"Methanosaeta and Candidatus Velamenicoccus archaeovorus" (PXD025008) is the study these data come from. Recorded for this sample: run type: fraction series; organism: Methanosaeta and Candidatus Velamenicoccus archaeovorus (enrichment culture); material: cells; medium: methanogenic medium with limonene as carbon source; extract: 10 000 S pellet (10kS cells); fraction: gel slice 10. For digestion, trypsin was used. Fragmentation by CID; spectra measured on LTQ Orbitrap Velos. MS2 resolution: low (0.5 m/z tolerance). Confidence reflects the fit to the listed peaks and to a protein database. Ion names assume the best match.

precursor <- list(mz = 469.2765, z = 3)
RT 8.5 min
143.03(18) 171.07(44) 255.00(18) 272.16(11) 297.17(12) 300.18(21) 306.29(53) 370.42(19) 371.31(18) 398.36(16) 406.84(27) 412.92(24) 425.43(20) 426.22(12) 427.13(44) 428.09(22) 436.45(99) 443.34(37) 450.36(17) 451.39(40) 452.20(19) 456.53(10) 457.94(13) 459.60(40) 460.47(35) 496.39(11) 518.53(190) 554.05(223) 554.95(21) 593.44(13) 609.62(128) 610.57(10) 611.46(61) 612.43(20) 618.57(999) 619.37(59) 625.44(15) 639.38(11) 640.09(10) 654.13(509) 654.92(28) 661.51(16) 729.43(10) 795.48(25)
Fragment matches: y5 = 443.34 | y7 = 611.46 | y7 2+ = 306.29 | y11 2+ = 518.53 | y12 2+ = 554.05 | y13 2+ = 618.57 | y14 2+ = 654.13 | y14 3+ = 436.45 | b2 = 171.07 | b3 = 300.18 | b8 = 795.48 | y13-H2O 2+ = 609.62 | y7 M+1 = 612.43
Best candidate: VAEAPAKKPAPAAGK (0.99)
Chemical formula: C63H108N18O18 | Mass error: -0.9 ppm | Precursor neutral mass: 1404.808 Da